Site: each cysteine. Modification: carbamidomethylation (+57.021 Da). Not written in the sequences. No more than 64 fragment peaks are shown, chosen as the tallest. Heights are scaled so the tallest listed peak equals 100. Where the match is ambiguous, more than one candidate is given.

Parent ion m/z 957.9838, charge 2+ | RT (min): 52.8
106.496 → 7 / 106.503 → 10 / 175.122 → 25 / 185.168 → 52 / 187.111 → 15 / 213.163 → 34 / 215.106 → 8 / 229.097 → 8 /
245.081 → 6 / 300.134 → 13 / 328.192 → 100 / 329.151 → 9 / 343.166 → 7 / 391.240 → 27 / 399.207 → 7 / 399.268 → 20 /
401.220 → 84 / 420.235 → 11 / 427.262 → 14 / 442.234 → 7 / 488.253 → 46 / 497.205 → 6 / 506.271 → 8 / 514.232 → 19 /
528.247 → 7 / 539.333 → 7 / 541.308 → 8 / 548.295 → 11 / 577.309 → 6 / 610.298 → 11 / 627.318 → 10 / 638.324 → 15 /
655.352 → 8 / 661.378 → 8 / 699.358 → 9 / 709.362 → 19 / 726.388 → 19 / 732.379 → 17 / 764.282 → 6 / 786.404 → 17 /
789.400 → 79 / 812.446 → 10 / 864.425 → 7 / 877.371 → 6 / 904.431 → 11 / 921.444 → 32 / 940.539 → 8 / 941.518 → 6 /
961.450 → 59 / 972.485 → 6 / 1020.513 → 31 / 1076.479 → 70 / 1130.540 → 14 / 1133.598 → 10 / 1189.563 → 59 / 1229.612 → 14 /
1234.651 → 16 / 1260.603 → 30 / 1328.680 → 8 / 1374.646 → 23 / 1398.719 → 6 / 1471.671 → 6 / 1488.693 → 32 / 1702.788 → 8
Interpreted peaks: 175.122: y1+ | 401.220: y3+ | 488.253: y4+ | 732.379: y6+ | 789.400: y7+ | 904.431: y8+ | 961.450: y9+ | 1076.479: y10+ | 1189.563: y11+ | 1260.603: y12+ | 1374.646: y13+ | 1488.693: y14+ | 1702.788: y16+ | 213.163: b2+ | 328.192: b3+ | 427.262: b4+ | 541.308: b5+ | 655.352: b6+ | 726.388: b7+ | 1471.671: y14-NH3+ | 638.324: b6-NH3+ | 709.362: b7-NH3+ | 185.168: a2+ | 399.268: a4+ | 187.111: internal DV-CO | 215.106: internal DV | 229.097: internal NN | 300.134: internal NNA | 329.151: internal DVN | 399.207: internal VNNA | 442.234: internal IDVN
Best match: VIDVNNALDGDGPFSPER, good
Chemical formula: C82H127N23O30; Calculated monoisotopic mass: 1913.9119 Da; Intensity explained: 71%; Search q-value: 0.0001; Organism: Brochothrix thermosphacta; Stretches of unproven order: V1-I2, P13-F14, P16-E17
Probably co-isolated: GDDETYTIVGSAEADPFK, 2+, precursor 957.94. Ions: 391.240: y3+ | 506.271: y4+ | 577.309: y5+ | 864.425: y8+ | 921.444: y9+ | 1020.513: y10+ | 1133.598: y11+ | 1234.651: y12+

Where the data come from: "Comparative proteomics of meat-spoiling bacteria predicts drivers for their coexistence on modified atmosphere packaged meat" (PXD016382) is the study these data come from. Sample details: material: bacterial cells; medium: meat simulation medium; time: exponential growth phase. Proteins were subjected to digestion with trypsin. Instrument and fragmentation method: Q Exactive HF-X, HCD.